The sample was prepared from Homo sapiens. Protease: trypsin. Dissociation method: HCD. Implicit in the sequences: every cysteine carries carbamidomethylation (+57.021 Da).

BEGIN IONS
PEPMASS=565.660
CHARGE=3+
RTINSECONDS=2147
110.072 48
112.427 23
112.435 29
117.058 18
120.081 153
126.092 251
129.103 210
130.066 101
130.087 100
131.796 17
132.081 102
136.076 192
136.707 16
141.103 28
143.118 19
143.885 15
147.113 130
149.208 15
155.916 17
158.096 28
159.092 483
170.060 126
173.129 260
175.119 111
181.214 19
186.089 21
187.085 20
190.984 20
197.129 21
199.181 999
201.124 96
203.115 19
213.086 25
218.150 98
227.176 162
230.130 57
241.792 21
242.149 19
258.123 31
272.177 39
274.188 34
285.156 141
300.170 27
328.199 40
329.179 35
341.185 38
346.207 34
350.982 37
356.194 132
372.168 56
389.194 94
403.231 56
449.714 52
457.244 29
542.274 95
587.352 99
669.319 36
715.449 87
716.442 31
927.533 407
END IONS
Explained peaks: y1 at 147.113, y2 at 218.150, y3 at 346.207, y5 at 587.352, y6 at 715.449, y8 at 927.533, y1-H2O at 129.103, y1-NH3 at 130.087, y2-NH3 at 201.124, y3-H2O at 328.199, y3-NH3 at 329.179, y4-NH3 at 457.244, int. KPD at 341.185, int. WAN at 372.168, imm(W) at 159.092
Likeliest peptide: (+42.01)-LLWANKPDKLQQAK, 90%
Modified residues: acetylation on the N-terminus
Formula: C78H127N21O21
Monoisotopic mass: 1693.9515 Da
Bond coverage: 6 of 13
Protein: Sorting nexin-1 (SNX1, Q13596)
Location: 437-450
Observed mass: 1693.958 Da